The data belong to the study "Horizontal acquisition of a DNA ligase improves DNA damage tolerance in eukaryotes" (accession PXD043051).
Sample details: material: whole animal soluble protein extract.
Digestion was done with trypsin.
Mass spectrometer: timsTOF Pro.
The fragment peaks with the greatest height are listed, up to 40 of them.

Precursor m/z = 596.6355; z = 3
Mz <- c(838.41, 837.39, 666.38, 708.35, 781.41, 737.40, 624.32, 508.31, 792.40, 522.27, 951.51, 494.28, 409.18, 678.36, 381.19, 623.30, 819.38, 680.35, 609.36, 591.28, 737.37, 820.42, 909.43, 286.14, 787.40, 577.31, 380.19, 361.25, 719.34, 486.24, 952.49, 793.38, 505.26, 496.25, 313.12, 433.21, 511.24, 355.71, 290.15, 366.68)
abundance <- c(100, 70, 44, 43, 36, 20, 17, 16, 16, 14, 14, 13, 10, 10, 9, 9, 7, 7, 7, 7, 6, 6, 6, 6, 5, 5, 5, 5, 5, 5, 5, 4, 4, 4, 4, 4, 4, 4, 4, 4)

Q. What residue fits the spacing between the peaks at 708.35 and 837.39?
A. The spacing comes out at 129.04. That corresponds to glutamate (E), residue mass 129.04.

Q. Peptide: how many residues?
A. Its length is 16 residues.

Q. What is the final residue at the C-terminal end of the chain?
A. K, lysine.

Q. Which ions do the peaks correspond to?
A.
  361.25 y3 +LTK
  508.31 y4 +F
  609.36 y5 +T
  666.38 y6 +G
  781.41 y7 +D
  951.51 y9 +LG
  286.14 b3 +DIG
  522.27 b5 +HV
  708.35 b6 +W
  837.39 b7 +E
  820.42 y8-18
  819.38 b7-18
  494.28 a5
  680.35 a6
  486.24 int. WELG

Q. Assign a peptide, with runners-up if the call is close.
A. DIGHVWELGDGTFLTK
Certainty: confident

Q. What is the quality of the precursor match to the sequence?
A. Calculated m/z 596.6369 implies an error of -2.4 ppm.